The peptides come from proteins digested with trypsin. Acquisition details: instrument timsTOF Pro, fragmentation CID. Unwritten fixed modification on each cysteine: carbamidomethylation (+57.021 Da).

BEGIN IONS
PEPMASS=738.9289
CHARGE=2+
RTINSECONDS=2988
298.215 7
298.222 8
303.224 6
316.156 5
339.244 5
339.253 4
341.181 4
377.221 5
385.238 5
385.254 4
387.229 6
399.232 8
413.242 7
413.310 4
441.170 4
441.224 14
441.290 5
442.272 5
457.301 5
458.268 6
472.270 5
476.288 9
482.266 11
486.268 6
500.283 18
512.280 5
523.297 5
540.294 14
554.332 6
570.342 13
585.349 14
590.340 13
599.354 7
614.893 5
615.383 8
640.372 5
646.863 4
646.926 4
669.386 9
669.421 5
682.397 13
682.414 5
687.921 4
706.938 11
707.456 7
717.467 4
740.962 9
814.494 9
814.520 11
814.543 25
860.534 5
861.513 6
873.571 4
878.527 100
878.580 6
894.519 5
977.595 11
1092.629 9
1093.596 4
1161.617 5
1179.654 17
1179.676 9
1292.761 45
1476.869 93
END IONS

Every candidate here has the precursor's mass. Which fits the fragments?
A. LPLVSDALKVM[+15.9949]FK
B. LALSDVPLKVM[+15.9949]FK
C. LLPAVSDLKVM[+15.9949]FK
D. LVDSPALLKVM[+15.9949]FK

LALSDVPLKVM[+15.9949]FK, option B. Ion types: b and y; matched: 3 for A, 10 for B, 3 for C and 4 for D.

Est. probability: 0.99
Peak identities: b3+ = 298.22, int(LSD) = 316.16, int(PLK) = 339.24, y3-CH4SO+ = 377.22, b4+ = 385.24, y3+ = 441.22, y4-CH4SO+ = 476.29, b5-H2O+ = 482.27, b5+ = 500.28, y4+ = 540.29, int(PLKVM[+15.9949]) = 585.35, y10++ = 590.34, b6+ = 599.35, y11++ = 646.86, y12++ = 682.40, parent-CH4SO++ = 706.94, y7-NH3+ = 861.51, y7+ = 878.53, y8+ = 977.60, y9+ = 1092.63, y10-H2O+ = 1161.62, y10+ = 1179.65, y11+ = 1292.76, parent+ = 1476.87